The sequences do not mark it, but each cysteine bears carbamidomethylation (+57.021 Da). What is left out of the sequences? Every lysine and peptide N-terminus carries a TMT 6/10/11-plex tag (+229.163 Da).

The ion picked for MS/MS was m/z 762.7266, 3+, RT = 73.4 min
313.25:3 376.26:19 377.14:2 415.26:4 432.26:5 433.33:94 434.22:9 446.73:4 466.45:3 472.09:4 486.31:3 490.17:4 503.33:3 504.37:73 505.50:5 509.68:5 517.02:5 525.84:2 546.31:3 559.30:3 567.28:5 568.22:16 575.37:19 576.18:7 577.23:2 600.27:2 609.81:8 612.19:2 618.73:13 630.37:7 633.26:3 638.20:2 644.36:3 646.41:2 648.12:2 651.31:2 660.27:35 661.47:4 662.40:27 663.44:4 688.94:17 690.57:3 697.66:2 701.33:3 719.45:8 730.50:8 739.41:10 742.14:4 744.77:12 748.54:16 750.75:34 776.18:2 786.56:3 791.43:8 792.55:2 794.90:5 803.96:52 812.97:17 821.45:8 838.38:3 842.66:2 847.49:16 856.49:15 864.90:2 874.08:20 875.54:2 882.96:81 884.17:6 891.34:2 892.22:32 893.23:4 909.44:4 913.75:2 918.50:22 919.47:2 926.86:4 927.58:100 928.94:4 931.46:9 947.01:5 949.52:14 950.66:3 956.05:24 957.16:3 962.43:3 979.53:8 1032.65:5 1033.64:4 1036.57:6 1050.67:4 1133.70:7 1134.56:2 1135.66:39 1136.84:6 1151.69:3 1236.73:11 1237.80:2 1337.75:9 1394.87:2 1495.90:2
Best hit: SGATSGMASGVTTGTESAAGK
Confidence in the match: near certain, 99%
Molecular formula: C87[13C]8H162N24[15N]2O36S | Monoisotopic mass: 2285.1575 Da | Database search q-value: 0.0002 | Observed mass: 2285.158 Da
Interpreted peaks:
y1	376.26
y1 M+1	377.14
y2-18	415.26
y2	433.33
y2 M+1	434.22
y3-18	486.31
y3	504.37
y3 M+1	505.50
y9^2	525.84
b4	546.31
b11-18^2	559.30
b11^2	568.22
y4	575.37
y4 M+1	576.18
b12-18^2	609.81
b12^2	618.73
b5	633.26
y5-18	644.36
b13-18^2	660.27
y5	662.40
y5 M+1	663.44
b14-18^2 or y13-18^2	688.94
b15-18^2	739.41
b15^2	748.54
y6	791.43
y6 M+1	792.55
b16-18^2	803.96
b16^2	812.97
b7	821.45
b17-18^2	847.49
b17^2	856.49
b18-18^2	882.96
b18^2	892.22
b19-18^2	918.50
b19^2	927.58
y8-18	931.46
y8	949.52
y8 M+1	950.66
b20^2	956.05
b9	979.53
y9-18	1032.65
b10	1036.57
y9	1050.67
b11	1135.66
b11 M+1	1136.84
y10	1151.69
b12	1236.73
b12 M+1	1237.80
b13	1337.75

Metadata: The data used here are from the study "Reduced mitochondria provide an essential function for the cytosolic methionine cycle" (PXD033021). Organism(s): Paratrimastix pyriformis. Sample details: material: cells; tmt channels: differential centrifugation subcellular fractions (LOPIT). Protease for the digest: trypsin. Fragment spectra were generated by CID and measured on Orbitrap Fusion. Fragment m/z values are accurate only to about 0.5.